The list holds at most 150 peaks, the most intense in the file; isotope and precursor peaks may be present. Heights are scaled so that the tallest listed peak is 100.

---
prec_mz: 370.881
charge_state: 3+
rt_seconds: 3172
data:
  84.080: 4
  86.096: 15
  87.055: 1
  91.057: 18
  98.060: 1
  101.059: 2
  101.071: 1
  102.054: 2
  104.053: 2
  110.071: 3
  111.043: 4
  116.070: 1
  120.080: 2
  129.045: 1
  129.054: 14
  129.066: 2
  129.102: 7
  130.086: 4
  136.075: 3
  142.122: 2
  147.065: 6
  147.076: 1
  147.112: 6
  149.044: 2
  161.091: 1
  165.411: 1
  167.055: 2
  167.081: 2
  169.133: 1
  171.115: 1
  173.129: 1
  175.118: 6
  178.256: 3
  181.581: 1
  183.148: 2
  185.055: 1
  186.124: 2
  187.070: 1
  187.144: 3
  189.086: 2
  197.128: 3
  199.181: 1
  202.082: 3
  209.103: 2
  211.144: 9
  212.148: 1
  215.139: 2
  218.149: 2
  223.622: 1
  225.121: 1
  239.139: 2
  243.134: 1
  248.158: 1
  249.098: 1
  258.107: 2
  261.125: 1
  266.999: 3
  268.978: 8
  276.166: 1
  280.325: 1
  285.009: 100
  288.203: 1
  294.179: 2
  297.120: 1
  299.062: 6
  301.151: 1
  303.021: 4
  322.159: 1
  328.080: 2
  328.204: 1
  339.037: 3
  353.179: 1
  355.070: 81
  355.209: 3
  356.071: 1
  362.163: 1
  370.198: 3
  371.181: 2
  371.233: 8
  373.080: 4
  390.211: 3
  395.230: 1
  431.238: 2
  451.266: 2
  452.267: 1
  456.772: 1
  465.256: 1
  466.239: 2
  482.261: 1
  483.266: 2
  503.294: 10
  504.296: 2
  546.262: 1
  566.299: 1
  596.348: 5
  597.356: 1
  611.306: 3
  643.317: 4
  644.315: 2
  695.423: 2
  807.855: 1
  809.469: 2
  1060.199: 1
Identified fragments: y1 = 147.11, y2 = 218.15, y3 = 355.21, y4 = 483.27, y5 = 596.35, y6 = 695.42, y7 = 809.47, b2 = 215.14, y1-H2O = 129.10, y1-NH3 = 130.09, y4-H2O = 465.26, y4-NH3 = 466.24, b2-H2O = 197.13, a2 = 187.14, Imm-K-NH3 = 84.08, Imm-L/I = 86.10, Imm-N = 87.06, Imm-Q = 101.07, Imm-H = 110.07, y5 isotope = 597.36
Best candidate: LTSNVLQHAK, probable
Calculated monoisotopic mass: 1109.6193 Da

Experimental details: Sample details: organism: Saccharomyces cerevisiae. The peptides come from proteins digested with trypsin. Peptides were fragmented with HCD.